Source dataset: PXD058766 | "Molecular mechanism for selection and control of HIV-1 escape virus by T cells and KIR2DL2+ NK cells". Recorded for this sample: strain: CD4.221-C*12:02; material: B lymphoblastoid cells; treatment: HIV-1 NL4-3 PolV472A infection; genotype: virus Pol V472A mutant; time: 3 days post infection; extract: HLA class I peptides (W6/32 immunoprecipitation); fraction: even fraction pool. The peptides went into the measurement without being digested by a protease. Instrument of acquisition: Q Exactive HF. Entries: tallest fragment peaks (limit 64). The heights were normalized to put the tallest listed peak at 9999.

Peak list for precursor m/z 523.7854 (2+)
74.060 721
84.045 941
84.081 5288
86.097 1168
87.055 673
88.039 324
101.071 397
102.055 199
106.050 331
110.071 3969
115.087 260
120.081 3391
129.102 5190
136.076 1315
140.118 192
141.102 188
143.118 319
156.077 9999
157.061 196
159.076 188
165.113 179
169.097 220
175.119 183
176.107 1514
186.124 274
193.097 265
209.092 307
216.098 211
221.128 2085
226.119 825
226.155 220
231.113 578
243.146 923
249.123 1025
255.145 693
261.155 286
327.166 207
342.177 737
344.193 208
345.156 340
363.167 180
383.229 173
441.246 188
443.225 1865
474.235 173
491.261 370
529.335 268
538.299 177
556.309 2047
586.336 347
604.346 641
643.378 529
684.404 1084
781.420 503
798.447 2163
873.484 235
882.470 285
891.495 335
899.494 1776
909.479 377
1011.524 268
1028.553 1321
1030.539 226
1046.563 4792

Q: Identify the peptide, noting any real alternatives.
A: FTNKITSVH (almost certain)

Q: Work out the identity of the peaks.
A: immonium T 74.06, immonium K-NH3 84.08, immonium L/I 86.10, immonium N 87.06, immonium H 110.07, immonium F 120.08, y1 156.08, internal TN 216.10, a2 221.13, b2-H2O 231.11, internal NK 243.15, b2 249.12, y2 255.15, y3 342.18, b6-H2O(2+) 344.19, b3-H2O 345.16, b3 363.17, y8-H2O(2+) 441.25, y4 443.23, b4-NH3 474.24, b4 491.26, y5-H2O 538.30, y5 556.31, b5-H2O 586.34, b5 604.35, y6 684.40, y7-NH3 781.42, y7 798.45, b8-H2O 873.48, y8-NH3 882.47, b8 891.50, y8 899.49, precursor 1046.56